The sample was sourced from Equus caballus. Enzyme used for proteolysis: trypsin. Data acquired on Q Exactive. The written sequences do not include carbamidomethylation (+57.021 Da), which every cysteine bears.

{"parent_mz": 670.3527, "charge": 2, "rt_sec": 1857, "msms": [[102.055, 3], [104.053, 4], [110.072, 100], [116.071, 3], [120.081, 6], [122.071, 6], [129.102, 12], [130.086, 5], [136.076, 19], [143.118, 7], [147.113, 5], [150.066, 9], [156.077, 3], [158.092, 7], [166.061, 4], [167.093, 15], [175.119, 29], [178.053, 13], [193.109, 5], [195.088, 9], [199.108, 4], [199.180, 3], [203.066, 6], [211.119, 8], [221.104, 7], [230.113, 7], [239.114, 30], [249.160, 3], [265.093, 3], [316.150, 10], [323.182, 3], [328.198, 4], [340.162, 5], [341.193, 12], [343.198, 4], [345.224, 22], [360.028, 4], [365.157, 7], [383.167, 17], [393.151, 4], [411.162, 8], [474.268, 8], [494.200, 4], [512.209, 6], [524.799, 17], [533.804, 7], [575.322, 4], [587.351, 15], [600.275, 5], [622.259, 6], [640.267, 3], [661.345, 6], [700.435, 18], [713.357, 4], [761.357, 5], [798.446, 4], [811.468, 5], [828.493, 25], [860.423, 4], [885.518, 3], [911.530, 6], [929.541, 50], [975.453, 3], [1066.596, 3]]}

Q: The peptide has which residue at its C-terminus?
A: Residue: arginine (R).

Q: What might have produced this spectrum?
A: GDTHTQILEGLR
Certainty: 99%

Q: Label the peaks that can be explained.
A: 175.119 -> y1; 345.224 -> y3; 474.268 -> y4; 587.351 -> y5; 700.435 -> y6; 828.493 -> y7; 929.541 -> y8; 1066.596 -> y9; 533.804 -> y9++; 411.162 -> b4; 512.209 -> b5; 640.267 -> b6; 158.092 -> y1-NH3; 328.198 -> y3-NH3; 811.468 -> y7-NH3; 911.530 -> y8-H2O; 524.799 -> y9-H2O++; 575.322 -> y10-H2O++; 393.151 -> b4-H2O; 494.200 -> b5-H2O; 622.259 -> b6-H2O; 383.167 -> a4; 661.345 -> parent-H2O++; 211.119 -> int TH-CO; 221.104 -> int TH-H2O; 230.113 -> int TQ; 239.114 -> int TH; 340.162 -> int THT; 343.198 -> int TQI; 102.055 -> Imm-E; 110.072 -> Imm-H